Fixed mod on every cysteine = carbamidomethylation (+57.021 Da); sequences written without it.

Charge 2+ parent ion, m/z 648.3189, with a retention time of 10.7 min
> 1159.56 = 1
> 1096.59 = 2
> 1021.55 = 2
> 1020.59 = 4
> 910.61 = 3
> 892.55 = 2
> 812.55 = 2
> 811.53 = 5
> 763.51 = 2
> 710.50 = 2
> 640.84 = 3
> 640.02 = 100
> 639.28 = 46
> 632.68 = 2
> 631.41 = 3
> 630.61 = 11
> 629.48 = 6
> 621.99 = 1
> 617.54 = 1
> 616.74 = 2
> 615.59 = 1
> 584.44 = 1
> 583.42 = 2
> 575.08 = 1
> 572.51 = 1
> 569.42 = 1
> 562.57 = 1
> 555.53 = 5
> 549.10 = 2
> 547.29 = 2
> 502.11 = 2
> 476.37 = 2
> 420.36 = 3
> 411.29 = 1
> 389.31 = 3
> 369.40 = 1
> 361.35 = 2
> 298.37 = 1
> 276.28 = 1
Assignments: 361.35 -> y3; 476.37 -> y4; 547.29 -> y5; 549.10 -> y10^2; 639.28 -> precursor-H2O^2; 710.50 -> y6; 811.53 -> y7; 812.55 -> y7 13C; 892.55 -> y8-H2O; 910.61 -> y8
Sequence: QAGEVTYADAHK[+6.0201] (confidence 0.99)
PTMs: a heavy SILAC label on K12; Formula: C49[13C]6H84N16O20; Monoisotopic mass: 1294.6249 Da; Precursor error: -1.3 ppm; Bonds covered: 7 of 11; Observed mass: 1294.623 Da; Residues whose order the peaks leave open: Q1-A2, G3-E4, A10-K12

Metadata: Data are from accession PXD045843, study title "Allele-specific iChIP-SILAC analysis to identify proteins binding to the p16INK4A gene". Source organism: Homo sapiens. Peptides were generated by digestion with trypsin. Instrument = LTQ Orbitrap Velos; fragmentation = CID. Expect fragment mass errors of up to 0.5 m/z.